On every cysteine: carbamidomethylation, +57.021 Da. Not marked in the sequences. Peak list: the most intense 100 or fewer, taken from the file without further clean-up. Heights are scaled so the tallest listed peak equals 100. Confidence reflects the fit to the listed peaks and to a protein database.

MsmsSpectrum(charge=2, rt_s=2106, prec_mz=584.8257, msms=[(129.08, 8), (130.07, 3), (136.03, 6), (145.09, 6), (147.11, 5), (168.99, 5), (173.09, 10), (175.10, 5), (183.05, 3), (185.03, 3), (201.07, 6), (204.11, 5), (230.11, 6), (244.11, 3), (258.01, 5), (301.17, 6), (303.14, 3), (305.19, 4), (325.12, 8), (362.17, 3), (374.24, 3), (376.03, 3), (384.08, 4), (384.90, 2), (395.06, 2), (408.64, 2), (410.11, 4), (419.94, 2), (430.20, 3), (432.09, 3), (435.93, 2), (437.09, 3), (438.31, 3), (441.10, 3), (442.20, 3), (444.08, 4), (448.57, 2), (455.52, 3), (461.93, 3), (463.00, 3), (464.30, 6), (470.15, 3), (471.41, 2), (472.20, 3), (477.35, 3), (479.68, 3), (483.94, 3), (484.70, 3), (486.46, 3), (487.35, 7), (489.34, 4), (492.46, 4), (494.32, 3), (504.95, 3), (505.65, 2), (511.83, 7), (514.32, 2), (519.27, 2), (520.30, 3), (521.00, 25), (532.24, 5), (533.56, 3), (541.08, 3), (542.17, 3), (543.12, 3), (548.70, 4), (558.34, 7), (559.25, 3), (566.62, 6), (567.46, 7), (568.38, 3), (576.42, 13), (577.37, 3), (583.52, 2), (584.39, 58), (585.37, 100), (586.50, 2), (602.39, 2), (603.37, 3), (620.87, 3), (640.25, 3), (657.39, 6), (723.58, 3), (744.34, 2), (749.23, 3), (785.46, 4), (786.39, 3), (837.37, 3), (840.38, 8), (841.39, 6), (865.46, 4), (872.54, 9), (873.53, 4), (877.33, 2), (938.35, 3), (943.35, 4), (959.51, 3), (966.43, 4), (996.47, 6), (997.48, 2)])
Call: GAPASQVALAQR (99%)
Modified residues: none | Molecular formula: C49H85N17O16 | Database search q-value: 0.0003 | Residues whose order the peaks leave open: G1-A2, P3-A4
What each peak is: 521.00 [y10^2+] | 872.54 [y8] | 129.08 [b2] | 558.34 [y5] | 487.35 [y4] | 657.39 [y6] | 175.10 [y1] | 873.53 [y8 isotope] | 785.46 [y7] | 559.25 [y5 isotope] | 374.24 [y3] | 303.14 [y2]

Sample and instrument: The digest was prepared with trypsin. The measurements used Orbitrap Fusion as the mass spectrometer and HCD for fragmentation. The fragment scans are low resolution (about ±0.5 m/z).